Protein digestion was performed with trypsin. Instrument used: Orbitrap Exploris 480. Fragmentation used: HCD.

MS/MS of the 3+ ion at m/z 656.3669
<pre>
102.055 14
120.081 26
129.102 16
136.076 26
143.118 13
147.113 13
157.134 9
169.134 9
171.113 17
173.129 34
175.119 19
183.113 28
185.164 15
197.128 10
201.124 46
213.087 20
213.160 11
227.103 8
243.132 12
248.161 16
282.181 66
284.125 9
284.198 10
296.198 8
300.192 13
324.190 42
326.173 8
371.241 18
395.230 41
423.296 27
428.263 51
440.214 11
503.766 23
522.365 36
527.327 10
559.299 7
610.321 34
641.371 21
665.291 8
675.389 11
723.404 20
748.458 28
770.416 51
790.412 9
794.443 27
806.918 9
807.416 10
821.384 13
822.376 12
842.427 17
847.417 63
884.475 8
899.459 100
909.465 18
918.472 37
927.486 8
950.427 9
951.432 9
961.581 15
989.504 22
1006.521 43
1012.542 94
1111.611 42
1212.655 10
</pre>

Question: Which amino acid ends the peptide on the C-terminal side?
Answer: The residue is lysine (K).

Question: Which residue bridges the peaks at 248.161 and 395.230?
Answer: The step is 147.069; phenylalanine (F) has residue mass 147.068 and matches it.

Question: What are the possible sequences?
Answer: VPLIVPEVNPDAISQFTK (prob. 99%)

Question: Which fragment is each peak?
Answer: y1+ at 147.11, y2+ at 248.16, y3+ at 395.23, y5+ at 610.32, y6+ at 723.40, y7+ at 794.44, y8+ at 909.47, y9+ at 1006.52, y9++ at 503.77, b2+ at 197.13, b4+ at 423.30, b5+ at 522.37, b7+ at 748.46, b9+ at 961.58, y1-H2O+ at 129.10, y9-NH3+ at 989.50, a2+ at 169.13, internal PDA at 284.13, internal VPE at 326.17, internal PEVN at 440.21, imm. E at 102.06, imm. F at 120.08

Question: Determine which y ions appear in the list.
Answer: y1, y2, y3, y5, y6, y7, y8 and y9.

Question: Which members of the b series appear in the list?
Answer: b2, b4, b5, b7 and b9.